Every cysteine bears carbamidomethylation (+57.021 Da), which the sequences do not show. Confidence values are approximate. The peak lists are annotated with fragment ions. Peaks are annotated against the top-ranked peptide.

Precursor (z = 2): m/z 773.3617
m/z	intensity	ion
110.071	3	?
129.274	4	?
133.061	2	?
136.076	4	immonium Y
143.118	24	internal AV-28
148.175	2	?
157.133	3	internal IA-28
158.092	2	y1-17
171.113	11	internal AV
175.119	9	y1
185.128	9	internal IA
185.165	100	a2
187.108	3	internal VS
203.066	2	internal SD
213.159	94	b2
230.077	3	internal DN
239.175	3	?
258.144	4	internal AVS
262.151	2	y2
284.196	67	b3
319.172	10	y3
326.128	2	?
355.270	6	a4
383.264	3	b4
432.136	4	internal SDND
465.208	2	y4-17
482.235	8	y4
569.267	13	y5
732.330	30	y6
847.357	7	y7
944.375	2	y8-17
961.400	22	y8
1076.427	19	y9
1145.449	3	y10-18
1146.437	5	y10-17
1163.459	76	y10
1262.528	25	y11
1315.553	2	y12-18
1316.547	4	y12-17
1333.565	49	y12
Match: VIAVSDNDYSYGSR (99%)
PTMs: none; Explained intensity: 98%; Bonds covered: 12 of 13; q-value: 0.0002; From protein: Glycosyl transferase group 1 (Cthe_3114, A3DK30); Position in protein: 44-57; Measured neutral mass: 1544.709 Da; Order not shown by the fragments: V1-I2

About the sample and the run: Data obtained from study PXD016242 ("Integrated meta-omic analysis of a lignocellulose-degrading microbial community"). Sample details: organism: SEM1b microbial consortium (Ruminiclostridium thermocellum, Coprothermobacter proteolyticus, Methanothermobacter thermautotrophicus and others); material: cells from culture; medium: spruce cellulose medium; time: 13 h. Digest: trypsin. Tandem mass spectra were obtained on Q Exactive by means of HCD fragmentation.